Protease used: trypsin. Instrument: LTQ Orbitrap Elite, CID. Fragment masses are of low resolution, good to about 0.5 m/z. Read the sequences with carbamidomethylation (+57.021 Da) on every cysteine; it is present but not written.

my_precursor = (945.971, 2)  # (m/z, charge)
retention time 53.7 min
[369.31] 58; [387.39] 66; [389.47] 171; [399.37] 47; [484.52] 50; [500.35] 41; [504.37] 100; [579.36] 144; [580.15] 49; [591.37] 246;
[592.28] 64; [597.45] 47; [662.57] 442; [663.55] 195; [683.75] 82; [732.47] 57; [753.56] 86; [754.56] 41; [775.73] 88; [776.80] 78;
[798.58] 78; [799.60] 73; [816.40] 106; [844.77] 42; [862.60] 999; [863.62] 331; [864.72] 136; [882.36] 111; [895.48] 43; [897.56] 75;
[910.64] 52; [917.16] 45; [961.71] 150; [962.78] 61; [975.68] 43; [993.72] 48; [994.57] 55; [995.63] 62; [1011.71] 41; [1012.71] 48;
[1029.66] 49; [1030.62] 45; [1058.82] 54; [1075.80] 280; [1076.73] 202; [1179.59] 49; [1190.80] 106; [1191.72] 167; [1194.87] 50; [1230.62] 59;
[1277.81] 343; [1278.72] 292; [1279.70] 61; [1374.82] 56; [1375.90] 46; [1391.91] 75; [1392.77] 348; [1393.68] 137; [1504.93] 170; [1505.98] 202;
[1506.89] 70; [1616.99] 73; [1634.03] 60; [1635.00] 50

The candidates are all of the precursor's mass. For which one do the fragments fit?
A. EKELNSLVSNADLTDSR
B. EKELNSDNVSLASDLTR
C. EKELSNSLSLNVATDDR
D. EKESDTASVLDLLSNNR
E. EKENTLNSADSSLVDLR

B, peptide EKELNSDNVSLASDLTR. For the b and y ions, the match counts are 8 for A, 17 for B, 6 for C, 3 for D and 4 for E.

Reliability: 99%
Explained peaks: 369.31 (b3-H2O) | 387.39 (b3) | 389.47 (y3) | 500.35 (b4) | 504.37 (y4) | 591.37 (y5) | 592.28 (y5 isotope) | 597.45 (b5-NH3) | 662.57 (y6) | 663.55 (y6 isotope) | 683.75 (b6-H2O) | 775.73 (y7) | 798.58 (b7-H2O) | 816.40 (b7) | 862.60 (y8) | 863.62 (y8 isotope) | 961.71 (y9) | 962.78 (y9 isotope) | 1011.71 (b9-H2O) | 1012.71 (b9-NH3) | 1029.66 (b9) | 1058.82 (y10-NH3) | 1075.80 (y10) | 1076.73 (y10 isotope) | 1190.80 (y11) | 1277.81 (y12) | 1278.72 (y12 isotope) | 1374.82 (y13-NH3) | 1375.90 (y13-NH3 isotope) | 1391.91 (y13) | 1504.93 (y14) | 1616.99 (y15-NH3) | 1634.03 (y15) | 1635.00 (y15 isotope)